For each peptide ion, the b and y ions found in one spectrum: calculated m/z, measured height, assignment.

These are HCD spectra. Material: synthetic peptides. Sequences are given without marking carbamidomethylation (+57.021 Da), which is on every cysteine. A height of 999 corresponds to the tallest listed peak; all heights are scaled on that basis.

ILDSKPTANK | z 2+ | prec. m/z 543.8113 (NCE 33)
147.113; 160 [y(1)] / 227.175; 200 [b(2)] / 261.156; 70 [y(2)]
342.202; 90 [b(3)] / 373.214; 310 [y(7)^2] / 430.727; 140 [y(8)^2]
487.269; 270 [y(9)^2] / 530.293; 639 [y(5)] / 658.388; 70 [y(6)]
745.420; 240 [y(7)] / 860.447; 999 [y(8)] / 973.531; 250 [y(9)]

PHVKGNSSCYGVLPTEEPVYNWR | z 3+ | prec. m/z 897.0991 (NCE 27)
235.119; 90 [b(2)] / 334.187; 30 [b(3)] / 361.198; 20 [y(2)]
417.716; 20 [y(6)^2] / 475.241; 30 [y(3)] / 484.224; 20 [b(9)^2]
565.756; 30 [b(10)^2] / 594.267; 270 [b(11)^2] / 633.347; 10 [b(6)]
638.305; 50 [y(4)] / 643.801; 629 [b(12)^2] / 645.809; 450 [y(10)^2]
700.343; 549 [b(13)^2] / 702.351; 180 [y(11)^2] / 720.379; 20 [b(7)]
737.373; 20 [y(5)] / 748.869; 20 [b(14)^2] / 799.393; 10 [b(15)^2]
807.411; 20 [b(8)] / 834.426; 330 [y(6)] / 863.914; 30 [b(16)^2]
928.436; 70 [b(17)^2] / 963.468; 110 [y(7)] / 967.441; 30 [b(9)]
1092.511; 90 [y(8)] / 1130.505; 20 [b(10)] / 1187.526; 40 [b(11)]
1193.559; 80 [y(9)] / 1286.595; 140 [b(12)] / 1290.611; 999 [y(10)]
1399.679; 230 [b(13)] / 1403.695; 120 [y(11)]

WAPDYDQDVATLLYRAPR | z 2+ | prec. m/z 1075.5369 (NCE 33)
175.119; 70 [y(1)] / 258.124; 70 [b(2)] / 272.172; 100 [y(2)]
343.209; 100 [y(3)] / 499.310; 20 [y(4)] / 580.351; 470 [y(10)^2]
633.267; 20 [b(5)] / 637.864; 30 [y(11)^2] / 662.373; 30 [y(5)]
701.894; 999 [y(12)^2] / 759.407; 80 [y(13)^2] / 775.457; 30 [y(6)]
840.939; 889 [y(14)^2] / 888.541; 40 [y(7)] / 898.452; 30 [y(15)^2]
946.979; 669 [y(16)^2] / 982.497; 130 [y(17)^2] / 989.589; 40 [y(8)]
991.379; 40 [b(8)] / 1060.626; 90 [y(9)] / 1159.695; 230 [y(10)]
1274.722; 20 [y(11)] / 1402.780; 50 [y(12)] / 1517.807; 10 [y(13)]
1795.897; 20 [y(15)] / 1807.865; 30 [b(15)] / 1878.902; 10 [b(16)]
1892.950; 20 [y(16)]

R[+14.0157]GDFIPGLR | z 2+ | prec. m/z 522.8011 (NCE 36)
175.119; 999 [y(1)] / 288.203; 10 [y(2)] / 343.172; 729 [b(3)]
345.224; 30 [y(3)] / 442.277; 599 [y(4)] / 490.241; 430 [b(4)]
555.361; 120 [y(5)] / 603.325; 799 [b(5)] / 702.430; 749 [y(6)]
757.399; 480 [b(7)] / 817.457; 170 [y(7)] / 870.483; 230 [b(8)]
874.478; 410 [y(8)]

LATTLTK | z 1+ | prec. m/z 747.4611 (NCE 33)
147.113; 333 [y(1)] / 185.128; 523 [b(2)] / 248.160; 999 [y(2)]
286.176; 444 [b(3)] / 361.245; 729 [y(3)] / 387.224; 602 [b(4)]
462.292; 602 [y(4)] / 500.308; 206 [b(5)] / 563.340; 682 [y(5)]
601.356; 143 [b(6)] / 634.377; 174 [y(6)]

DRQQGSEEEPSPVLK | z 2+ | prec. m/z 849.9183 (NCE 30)
147.113; 260 [y(1)] / 260.197; 519 [y(2)] / 272.135; 70 [b(2)]
359.265; 20 [y(3)] / 400.194; 20 [b(3)] / 456.318; 509 [y(4)]
465.699; 20 [b(8)^2] / 528.253; 70 [b(4)] / 530.221; 140 [b(9)^2]
543.350; 50 [y(5)] / 578.747; 50 [b(10)^2] / 585.274; 20 [b(5)]
622.263; 90 [b(11)^2] / 640.403; 360 [y(6)] / 670.789; 120 [b(12)^2]
672.306; 50 [b(6)] / 720.323; 100 [b(13)^2] / 769.445; 50 [y(7)]
776.866; 50 [b(14)^2] / 792.405; 430 [y(14)^2] / 801.349; 120 [b(7)]
898.488; 30 [y(8)] / 930.391; 250 [b(8)] / 1027.531; 10 [y(9)]
1059.434; 999 [b(9)] / 1171.584; 60 [y(11)] / 1243.519; 689 [b(11)]
1439.640; 480 [b(13)] / 1552.724; 230 [b(14)]

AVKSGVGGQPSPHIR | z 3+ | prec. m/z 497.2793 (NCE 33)
171.113; 90 [b(2)] / 175.119; 70 [y(1)] / 213.135; 20 [y(3)^2]
261.661; 150 [y(4)^2] / 288.203; 40 [y(2)] / 299.208; 10 [b(3)]
305.177; 20 [y(5)^2] / 328.690; 10 [b(8)^2] / 353.703; 200 [y(6)^2]
386.240; 30 [b(4)] / 392.719; 10 [b(9)^2] / 425.262; 60 [y(3)]
443.261; 20 [b(5)] / 474.754; 20 [y(9)^2] / 522.315; 549 [y(4)]
542.330; 70 [b(6)] / 552.799; 10 [y(11)^2] / 596.315; 50 [y(12)^2]
599.351; 30 [b(7)] / 609.347; 150 [y(5)] / 656.373; 70 [b(8)]
660.363; 90 [y(13)^2] / 706.399; 999 [y(6)] / 784.431; 90 [b(9)]
834.458; 10 [y(7)] / 891.480; 20 [y(8)] / 948.501; 50 [y(9)]

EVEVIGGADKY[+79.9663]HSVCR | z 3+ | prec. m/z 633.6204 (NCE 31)
175.119; 40 [y(1)] / 229.118; 150 [b(2)] / 335.150; 30 [y(2)]
358.161; 130 [b(3)] / 434.218; 20 [y(3)] / 457.229; 60 [b(4)]
515.220; 100 [y(7)^2] / 521.250; 80 [y(4)] / 572.734; 40 [y(8)^2]
608.252; 50 [y(9)^2] / 636.763; 150 [y(10)^2] / 658.309; 60 [y(5)]
665.274; 999 [y(11)^2] / 721.816; 699 [y(12)^2] / 771.350; 270 [y(13)^2]
835.871; 280 [y(14)^2] / 885.406; 10 [y(15)^2] / 901.339; 50 [y(6)]
1029.434; 10 [y(7)] / 1329.541; 10 [y(11)]

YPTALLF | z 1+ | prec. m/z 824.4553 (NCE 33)
261.123; 350 [b(2)] / 279.170; 190 [y(2)] / 362.171; 360 [b(3)]
433.208; 999 [b(4)] / 546.292; 939 [b(5)] / 659.376; 380 [b(6)]
661.392; 140 [y(6)]

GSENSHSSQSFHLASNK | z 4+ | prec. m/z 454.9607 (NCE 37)
145.061; 579 [b(2)] / 147.113; 669 [y(1)] / 261.156; 360 [y(2)]
335.188; 500 [y(6)^2] / 348.188; 529 [y(3)] / 408.722; 60 [y(7)^2]
419.225; 999 [y(4)] / 448.221; 170 [y(12)^3] / 452.238; 100 [y(8)^2]
457.684; 30 [b(9)^2] / 477.232; 60 [y(13)^3] / 532.309; 919 [y(5)]
559.783; 140 [y(10)^2] / 603.299; 230 [y(11)^2] / 669.368; 460 [y(6)]
671.829; 60 [y(12)^2] / 816.436; 100 [y(7)] / 903.468; 210 [y(8)]
1205.591; 60 [y(11)]